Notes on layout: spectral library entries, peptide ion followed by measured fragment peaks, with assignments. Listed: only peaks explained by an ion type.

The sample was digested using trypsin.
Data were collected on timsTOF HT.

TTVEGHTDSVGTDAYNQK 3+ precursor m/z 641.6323
389.217: 14 (y3)
505.233: 12 (b10-H2O(2+))
535.253: 13 (y4-NH3)
542.753: 10 (b11(2+))
552.279: 24 (y4)
584.276: 9 (b12-H2O(2+))
623.314: 39 (y5)
635.629: 48 (parent-H2O(3+))
677.299: 14 (b14-H2O(2+))
738.324: 10 (y14-NH3(2+))
738.345: 53 (y6)
839.387: 24 (y7)
841.364: 9 (b8)
860.894: 88 (y16(2+))
878.403: 22 (y8-H2O)
879.396: 16 (y8-NH3)
896.412: 48 (y8)
910.387: 10 (b9-H2O)
928.402: 53 (b9)
995.481: 12 (y9)
1027.467: 14 (b10)
1282.565: 15 (b13-H2O)
1435.647: 14 (y13)
1492.671: 13 (y14)
1603.695: 20 (y15-H2O)
1621.724: 51 (y15)
1702.774: 49 (y16-H2O)
1703.746: 12 (y16-NH3)
1720.791: 100 (y16)
1803.827: 32 (y17-H2O)
1821.829: 31 (y17)
Confidence: 99%

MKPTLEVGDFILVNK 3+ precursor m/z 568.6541
441.233: 13 (PTLE internal)
473.308: 32 (y4)
540.304: 11 (PTLEV internal)
586.393: 44 (y5)
597.323: 26 (PTLEVG internal)
700.372: 89 (b6)
733.456: 43 (y6)
799.444: 20 (b7)
848.484: 37 (y7)
905.511: 100 (y8)
971.488: 11 (b9)
1004.583: 13 (y9)
1118.554: 18 (b10)
1444.809: 41 (y13)
Confidence: 99%